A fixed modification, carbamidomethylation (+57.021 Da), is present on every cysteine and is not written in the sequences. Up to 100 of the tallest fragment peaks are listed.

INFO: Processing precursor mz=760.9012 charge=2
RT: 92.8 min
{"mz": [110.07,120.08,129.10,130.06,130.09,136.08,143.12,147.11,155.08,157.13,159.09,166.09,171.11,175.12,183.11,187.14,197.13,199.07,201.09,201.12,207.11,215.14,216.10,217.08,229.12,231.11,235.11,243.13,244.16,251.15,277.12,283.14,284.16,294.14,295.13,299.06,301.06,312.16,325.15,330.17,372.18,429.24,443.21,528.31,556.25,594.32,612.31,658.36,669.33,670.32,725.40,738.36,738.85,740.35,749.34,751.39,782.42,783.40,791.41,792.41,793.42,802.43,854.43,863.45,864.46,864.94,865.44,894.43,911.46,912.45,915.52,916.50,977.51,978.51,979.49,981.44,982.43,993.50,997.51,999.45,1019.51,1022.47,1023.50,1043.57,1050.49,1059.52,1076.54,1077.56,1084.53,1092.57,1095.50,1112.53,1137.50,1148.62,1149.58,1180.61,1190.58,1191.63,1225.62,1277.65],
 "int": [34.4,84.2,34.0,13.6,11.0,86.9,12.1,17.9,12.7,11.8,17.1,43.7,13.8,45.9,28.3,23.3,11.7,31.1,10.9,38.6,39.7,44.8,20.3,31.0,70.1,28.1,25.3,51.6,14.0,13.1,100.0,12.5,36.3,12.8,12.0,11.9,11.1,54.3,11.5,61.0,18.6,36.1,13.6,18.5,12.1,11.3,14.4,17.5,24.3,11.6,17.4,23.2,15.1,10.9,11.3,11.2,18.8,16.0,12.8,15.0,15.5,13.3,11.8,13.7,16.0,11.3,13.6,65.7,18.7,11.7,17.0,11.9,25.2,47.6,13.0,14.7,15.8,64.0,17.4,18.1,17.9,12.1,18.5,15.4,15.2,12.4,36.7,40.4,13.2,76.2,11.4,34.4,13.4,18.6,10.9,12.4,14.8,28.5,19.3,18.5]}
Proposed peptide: [+42.0106]-SSLVVVGQEYLER (0.85); none of these (0.15)
PTMs: acetylation on the N-terminus | Formula: C67H109N17O23 | Bond coverage: 6 of 12 | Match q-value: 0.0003 | Measured neutral mass: 1519.788 Da
Peak annotations:
* 175.12 = y1+
* 894.43 = y7+
* 993.50 = y8+
* 1092.57 = y9+
* 1191.63 = y10+
* 217.08 = b2+
* 330.17 = b3+
* 429.24 = b4+
* 199.07 = b2-H2O+
* 312.16 = b3-H2O+
* 136.08 = imm. Y

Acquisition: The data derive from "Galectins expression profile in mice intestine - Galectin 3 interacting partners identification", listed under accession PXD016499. Sample organism: Mus musculus. Conditions of this sample: strain: C57BL/6; material: jejunum enterocytes. The enzyme used for digestion was trypsin. Which fragmentation method? HCD.